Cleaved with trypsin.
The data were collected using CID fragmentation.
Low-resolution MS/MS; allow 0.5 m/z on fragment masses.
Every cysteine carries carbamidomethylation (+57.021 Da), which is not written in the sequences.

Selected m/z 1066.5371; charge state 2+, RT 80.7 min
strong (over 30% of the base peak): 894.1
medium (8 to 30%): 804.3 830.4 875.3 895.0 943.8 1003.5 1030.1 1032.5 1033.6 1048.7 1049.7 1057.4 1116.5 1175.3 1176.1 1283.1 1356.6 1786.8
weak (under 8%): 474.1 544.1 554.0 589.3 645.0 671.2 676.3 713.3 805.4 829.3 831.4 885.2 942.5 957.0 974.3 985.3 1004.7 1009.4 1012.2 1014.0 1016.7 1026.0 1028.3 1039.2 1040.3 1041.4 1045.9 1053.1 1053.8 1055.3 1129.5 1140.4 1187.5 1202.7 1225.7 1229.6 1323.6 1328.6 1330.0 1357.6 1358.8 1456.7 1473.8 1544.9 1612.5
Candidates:
  VFVPTDDELLQAQSDLWR (confidence 99%)
Modified residues: none; Calculated mass: 2131.0586 Da; Intensity explained: 45%; Cleavages seen: 10 of 17; Measured neutral mass: 2131.060 Da
Annotated peaks: [(894.1, "y15^2+"), (943.8, "y16^2+"), (1003.5, "y8"), (1116.5, "y9"), (875.3, "y7 or a8"), (1057.4, "precursor-H2O^2+"), (804.3, "y6"), (1786.8, "y15"), (1129.5, "b10"), (676.3, "y5"), (1358.8, "y11"), (1473.8, "y12"), (985.3, "y8-H2O"), (1004.7, "y8 isotope"), (589.3, "y4"), (805.4, "y6 isotope"), (1328.6, "b12"), (474.1, "y3")]